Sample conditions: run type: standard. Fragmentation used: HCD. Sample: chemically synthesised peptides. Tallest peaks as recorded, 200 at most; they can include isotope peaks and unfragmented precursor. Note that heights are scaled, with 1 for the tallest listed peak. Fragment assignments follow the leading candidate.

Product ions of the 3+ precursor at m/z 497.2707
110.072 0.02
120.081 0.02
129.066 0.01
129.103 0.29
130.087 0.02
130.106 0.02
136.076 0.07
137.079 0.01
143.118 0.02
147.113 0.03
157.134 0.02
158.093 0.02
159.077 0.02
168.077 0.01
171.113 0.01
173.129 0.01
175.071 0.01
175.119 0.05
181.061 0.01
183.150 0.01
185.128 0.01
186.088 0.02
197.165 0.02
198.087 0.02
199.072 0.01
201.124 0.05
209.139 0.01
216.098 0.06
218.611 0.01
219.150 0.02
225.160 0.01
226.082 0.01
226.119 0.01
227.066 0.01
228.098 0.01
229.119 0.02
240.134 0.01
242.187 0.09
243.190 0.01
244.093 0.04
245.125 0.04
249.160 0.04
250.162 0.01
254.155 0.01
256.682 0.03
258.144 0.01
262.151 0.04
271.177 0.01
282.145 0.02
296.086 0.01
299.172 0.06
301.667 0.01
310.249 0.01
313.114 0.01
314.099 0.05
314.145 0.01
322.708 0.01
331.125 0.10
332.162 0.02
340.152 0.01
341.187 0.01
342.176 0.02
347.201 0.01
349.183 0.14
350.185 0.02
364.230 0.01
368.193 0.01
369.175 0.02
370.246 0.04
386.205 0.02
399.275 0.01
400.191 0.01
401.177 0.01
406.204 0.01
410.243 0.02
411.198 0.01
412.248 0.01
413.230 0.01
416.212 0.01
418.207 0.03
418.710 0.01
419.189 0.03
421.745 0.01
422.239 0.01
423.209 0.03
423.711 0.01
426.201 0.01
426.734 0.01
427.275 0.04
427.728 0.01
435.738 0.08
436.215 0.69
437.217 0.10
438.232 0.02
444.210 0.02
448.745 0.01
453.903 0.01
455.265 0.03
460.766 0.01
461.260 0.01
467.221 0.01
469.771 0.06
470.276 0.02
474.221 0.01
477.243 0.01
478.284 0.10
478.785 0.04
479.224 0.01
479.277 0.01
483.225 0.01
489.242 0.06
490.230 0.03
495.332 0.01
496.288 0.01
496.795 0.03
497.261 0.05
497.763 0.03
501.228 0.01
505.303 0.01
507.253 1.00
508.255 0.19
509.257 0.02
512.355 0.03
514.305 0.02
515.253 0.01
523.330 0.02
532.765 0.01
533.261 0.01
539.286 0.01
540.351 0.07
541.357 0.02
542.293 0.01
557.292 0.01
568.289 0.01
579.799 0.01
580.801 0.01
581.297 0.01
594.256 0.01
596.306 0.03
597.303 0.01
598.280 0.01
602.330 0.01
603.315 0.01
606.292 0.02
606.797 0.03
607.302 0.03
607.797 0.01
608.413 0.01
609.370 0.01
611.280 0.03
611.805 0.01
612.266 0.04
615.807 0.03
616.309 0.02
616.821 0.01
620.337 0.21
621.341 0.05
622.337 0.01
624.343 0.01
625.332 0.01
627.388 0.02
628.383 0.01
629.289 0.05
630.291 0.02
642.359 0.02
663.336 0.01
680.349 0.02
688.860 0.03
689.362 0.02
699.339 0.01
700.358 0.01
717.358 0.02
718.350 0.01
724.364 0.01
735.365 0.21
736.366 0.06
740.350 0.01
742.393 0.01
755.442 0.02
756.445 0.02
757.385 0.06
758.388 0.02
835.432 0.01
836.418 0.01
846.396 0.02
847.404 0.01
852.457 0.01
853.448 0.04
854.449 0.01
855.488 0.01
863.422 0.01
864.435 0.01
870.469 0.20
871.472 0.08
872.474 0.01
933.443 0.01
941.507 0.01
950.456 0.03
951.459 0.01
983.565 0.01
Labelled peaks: y1 (175.119); y2 (262.151); y3 (349.183); y4 (436.215); y4^2 (218.611); y5 (507.253); y6 (620.337); y7 (735.365); y8 (863.422); y9 (950.456); y13^2 (688.860); b2 (242.187); b3 (370.246); b5 (540.351); b6 (627.388); b7 (755.442); b8 (870.469); b8^2 (435.738); y1-17 (158.093); y2-17 (245.125); y4-18 (418.207); y4-17 (419.189); y5-18 (489.242); y5-17 (490.230); y6-18 (602.330); y6-17 (603.315); y6-18^2 (301.667); y7-18 (717.358); y8-17 (846.396); y8-18^2 (423.209); y9-17^2 (467.221); y12-18^2 (615.807); y13-17^2 (680.349); b2-17 (225.160); b4-17 (410.243); b5-17 (523.330); b6-18 (609.370); b8-18 (852.457); b8-17 (853.448); b8-18^2 (426.734); a5 (512.355); internal GI-28 (143.118); internal LA-28 (157.134); internal AS (159.077); internal GI (171.113); internal IS-28 (173.129); internal SS (175.071); internal LA (185.128); internal QG (186.088); internal SQ-18 (198.087); internal IS (201.124); internal SQ (216.098); internal DL (229.119); internal GIS-18 (240.134); internal QD (244.093); internal GIS (258.144); internal QGI (299.172); internal SQD-18 (313.114); internal SQD (331.125); internal QGIS (386.205); internal ISQD (444.210); b2+i (243.190); y3+i (350.185); y8-18^2+i (423.711); y4+i (437.217); y5+i (508.255); y5+2i (509.257); b5+i (541.357); y12-18^2+i (616.309); y6+i (621.341); y13^2+i (689.362); y7+i (736.366); b7+i (756.445); y8-17+i (847.404); b8-17+i (854.449); b8+i (871.472); b8+2i (872.474); y9+i (951.459)
Leading candidate: LKQGISQDLASSSR (confidence 0.99)
Modifications: none; Precursor error: +0.4 ppm; Backbone bonds with an ion: 12 of 13; Precursor neutral mass: 1488.790 Da; Stretches of unproven order: G4-I5